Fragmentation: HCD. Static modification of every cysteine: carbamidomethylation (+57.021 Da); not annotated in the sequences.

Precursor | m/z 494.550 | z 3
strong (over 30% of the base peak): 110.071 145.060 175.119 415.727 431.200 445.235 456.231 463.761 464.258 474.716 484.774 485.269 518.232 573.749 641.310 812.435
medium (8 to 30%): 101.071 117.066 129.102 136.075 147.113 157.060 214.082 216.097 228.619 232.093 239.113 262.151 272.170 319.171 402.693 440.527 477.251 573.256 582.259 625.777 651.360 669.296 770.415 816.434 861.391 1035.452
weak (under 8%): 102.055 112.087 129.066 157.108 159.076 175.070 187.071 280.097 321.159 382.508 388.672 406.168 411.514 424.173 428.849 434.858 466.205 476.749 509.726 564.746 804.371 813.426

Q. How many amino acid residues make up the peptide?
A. Length: 15 residues.

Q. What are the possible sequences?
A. SGSSQSSGYGQHGSR (0.99)

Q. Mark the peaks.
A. imm Q = 101.07; imm H = 110.07; imm R-NH3 = 112.09; a2 = 117.07; imm Y = 136.08; b2 = 145.06; int. SS-H2O = 157.06; y1-H2O = 157.11; int. SS = 175.07; y1 = 175.12; b3-H2O = 214.08; int. SQ = 216.10; y4++ = 228.62; b3 = 232.09; y2 = 262.15; y3 = 319.17; y6++ = 321.16; y7++ = 402.69; int. GYGQ = 406.17; y8++ = 431.20; y4 = 456.23; y9-NH3++ = 466.21; y9++ = 474.72; y10++ = 518.23; y11-H2O++ = 573.26; y11-NH3++ = 573.75; y11++ = 582.26; y12++ = 625.78; y6 = 641.31; y13++ = 669.30; y7 = 804.37; y8 = 861.39; y10 = 1035.45

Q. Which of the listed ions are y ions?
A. y1, y2, y3, y4, y6, y7, y8, y9, y10, y11, y12 and y13.

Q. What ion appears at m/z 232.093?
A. The peak at m/z 232.093 is the ion b3, which here means the first 3 residues (SGS), charge 1+.